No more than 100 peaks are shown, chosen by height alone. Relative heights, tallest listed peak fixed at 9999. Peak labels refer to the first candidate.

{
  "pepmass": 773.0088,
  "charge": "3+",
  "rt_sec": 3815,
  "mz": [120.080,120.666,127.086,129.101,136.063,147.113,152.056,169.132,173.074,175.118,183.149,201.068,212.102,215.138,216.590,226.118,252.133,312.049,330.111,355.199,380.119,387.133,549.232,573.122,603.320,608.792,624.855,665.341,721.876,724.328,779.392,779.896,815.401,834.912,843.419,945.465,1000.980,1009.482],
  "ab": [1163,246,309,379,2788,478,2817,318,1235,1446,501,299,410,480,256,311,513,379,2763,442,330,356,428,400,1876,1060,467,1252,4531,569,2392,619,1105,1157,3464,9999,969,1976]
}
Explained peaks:
175.118 y1 +R
603.320 y5
815.401 y7 +PD
608.792 y10++ +NMR
665.341 y11++ +L
721.876 y12++ +L
779.392 y13++ +D
843.419 y14++ +Q
945.465 y16++ +GF
834.912 y14-NH3++
1000.980 y17-H2O++
201.068 b2-H3PO4
330.111 b3-H3PO4
387.133 b4-H3PO4
120.080 imm(F)
779.896 y13++ isotope
Proposed sequence: S[Phospho]MEGFQDLLNMRPDQSNVR
How sure: 99%
Alternatives: n/a
Mods: phosphorylation on S1
Formula: C92H150N29O35PS2
Calculated monoisotopic mass: 2316.0028 Da
Explained intensity: 68%
Bond coverage: 9 of 18
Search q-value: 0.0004
Protein match: Solute carrier family 12 member 6 (SLC12A6, Q9UHW9)
Location: 1064-1082
Order taken from the database: S1-E3, G4-F5, N10-R12, P13-D14, Q15-V18

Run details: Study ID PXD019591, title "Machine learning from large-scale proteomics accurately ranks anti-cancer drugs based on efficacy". Derived from Homo sapiens. Sample details: material: cancer cell line. Cleaved with trypsin. The measurements were made on Q Exactive Plus.